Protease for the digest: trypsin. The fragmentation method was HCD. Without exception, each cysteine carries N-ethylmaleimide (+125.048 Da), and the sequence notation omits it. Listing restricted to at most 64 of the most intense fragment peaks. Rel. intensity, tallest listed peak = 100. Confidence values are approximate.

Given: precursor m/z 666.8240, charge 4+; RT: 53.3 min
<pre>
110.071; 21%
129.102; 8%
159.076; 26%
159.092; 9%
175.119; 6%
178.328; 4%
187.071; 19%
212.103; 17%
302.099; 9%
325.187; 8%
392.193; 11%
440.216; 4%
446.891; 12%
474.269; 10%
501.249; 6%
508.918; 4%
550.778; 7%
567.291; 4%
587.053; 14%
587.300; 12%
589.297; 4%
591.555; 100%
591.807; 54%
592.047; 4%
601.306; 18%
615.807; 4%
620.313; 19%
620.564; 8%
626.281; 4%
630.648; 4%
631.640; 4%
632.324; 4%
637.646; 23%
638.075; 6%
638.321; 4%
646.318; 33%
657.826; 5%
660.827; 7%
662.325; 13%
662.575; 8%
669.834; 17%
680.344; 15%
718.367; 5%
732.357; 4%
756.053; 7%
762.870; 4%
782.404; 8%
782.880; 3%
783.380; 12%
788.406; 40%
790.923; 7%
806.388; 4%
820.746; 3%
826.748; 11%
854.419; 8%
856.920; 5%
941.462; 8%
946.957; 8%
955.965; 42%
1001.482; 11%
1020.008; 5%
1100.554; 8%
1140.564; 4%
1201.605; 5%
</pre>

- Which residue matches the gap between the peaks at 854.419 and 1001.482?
  A gap of 147.063 fits phenylalanine (F), residue mass 147.068.

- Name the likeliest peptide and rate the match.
  DADPNLKPTTSWHTVFAHGDAVER
Estimated probability: 0.99

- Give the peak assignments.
  591.56	y21++++
591.81	y21++++ isotope
955.97	y17++
788.41	y21+++
646.32	y6+
159.08	a2+
637.65	y17+++
110.07	imm(H)
620.31	y22++++
187.07	b2+
601.31	y11++
669.83	y12++
212.10	PN internal
680.34	y18+++
662.33	prec-H2O++++
783.38	y7+
446.89	y12+++
392.19	y7++
1001.48	y9+
826.75	y22+++
474.27	y4+
302.10	b3+
159.09	imm(W)
325.19	PNL internal
662.58	prec-NH3++++
1100.55	y10+
941.46	b17++
854.42	y8+
946.96	y17-H2O++
620.56	y22++++ isotope
756.05	y20+++
660.83	y12-H2O++
550.78	y10++
175.12	y1+
501.25	y9++
638.08	y23++++
1201.61	y11+
1020.01	y18++
856.92	y15++
806.39	y14++
762.87	y13++
638.32	y23++++ isotope
1140.56	b11+
732.36	b13++
626.28	b6+
508.92	y13+++
589.30	y5+
440.22	DPNL internal
782.88	b14++